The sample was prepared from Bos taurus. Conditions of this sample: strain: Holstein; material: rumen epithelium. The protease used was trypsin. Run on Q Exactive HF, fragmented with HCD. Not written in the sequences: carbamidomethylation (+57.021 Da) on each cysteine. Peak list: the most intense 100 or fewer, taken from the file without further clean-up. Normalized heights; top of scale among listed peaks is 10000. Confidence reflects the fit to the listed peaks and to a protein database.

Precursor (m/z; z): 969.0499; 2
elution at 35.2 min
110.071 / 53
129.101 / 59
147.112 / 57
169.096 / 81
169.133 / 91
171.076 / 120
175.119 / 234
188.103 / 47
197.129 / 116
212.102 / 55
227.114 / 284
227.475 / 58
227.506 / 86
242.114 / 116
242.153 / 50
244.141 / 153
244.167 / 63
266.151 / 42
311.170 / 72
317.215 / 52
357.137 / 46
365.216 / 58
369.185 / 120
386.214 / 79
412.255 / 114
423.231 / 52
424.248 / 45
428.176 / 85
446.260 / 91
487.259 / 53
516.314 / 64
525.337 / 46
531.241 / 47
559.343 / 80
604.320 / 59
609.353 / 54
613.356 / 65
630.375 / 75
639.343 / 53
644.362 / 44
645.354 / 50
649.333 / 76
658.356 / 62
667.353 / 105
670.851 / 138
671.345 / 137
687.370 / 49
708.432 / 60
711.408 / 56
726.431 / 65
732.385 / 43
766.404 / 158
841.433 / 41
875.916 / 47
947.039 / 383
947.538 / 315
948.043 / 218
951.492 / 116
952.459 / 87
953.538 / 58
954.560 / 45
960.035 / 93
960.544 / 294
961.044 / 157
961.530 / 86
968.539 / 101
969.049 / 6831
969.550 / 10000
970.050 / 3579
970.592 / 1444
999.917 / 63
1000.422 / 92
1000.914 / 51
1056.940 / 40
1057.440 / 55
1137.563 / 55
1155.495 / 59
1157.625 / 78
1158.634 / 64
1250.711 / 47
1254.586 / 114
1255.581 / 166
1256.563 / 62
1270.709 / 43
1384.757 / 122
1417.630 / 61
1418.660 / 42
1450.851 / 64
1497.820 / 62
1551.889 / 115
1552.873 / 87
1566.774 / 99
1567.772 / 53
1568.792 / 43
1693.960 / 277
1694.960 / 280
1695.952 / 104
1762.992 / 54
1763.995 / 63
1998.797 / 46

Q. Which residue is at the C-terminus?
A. R, that is, arginine.

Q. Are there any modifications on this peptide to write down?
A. No, none to report.

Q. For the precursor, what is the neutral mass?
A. Applying (m/z − 1.00728) × 2 yields 1936.085 Da.

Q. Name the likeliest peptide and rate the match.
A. SRPVINIQQTITVTPNR (near certain, 99%)

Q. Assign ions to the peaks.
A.
ion	m/z
y1	175.12
b2-NH3	227.11
b2	244.14
y3-NH3	369.19
y3	386.21
b4-NH3	423.23
b8-NH3++	446.26
y4	487.26
y6	687.37
prec-H2O++	960.04
prec-NH3++	960.54
prec-NH3++ 13C	961.04
prec++	969.05
prec++ 13C	969.55
prec++ 13C2	970.05
y10	1157.63
y10 13C	1158.63
b11	1250.71
y11	1270.71
y12	1384.76
b13	1450.85
y13	1497.82
b14	1551.89
y15	1693.96
y15 13C	1694.96
y15 13C2	1695.95
b16	1762.99
b16 13C	1764.00

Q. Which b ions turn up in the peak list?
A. b2, b11, b13, b14 and b16.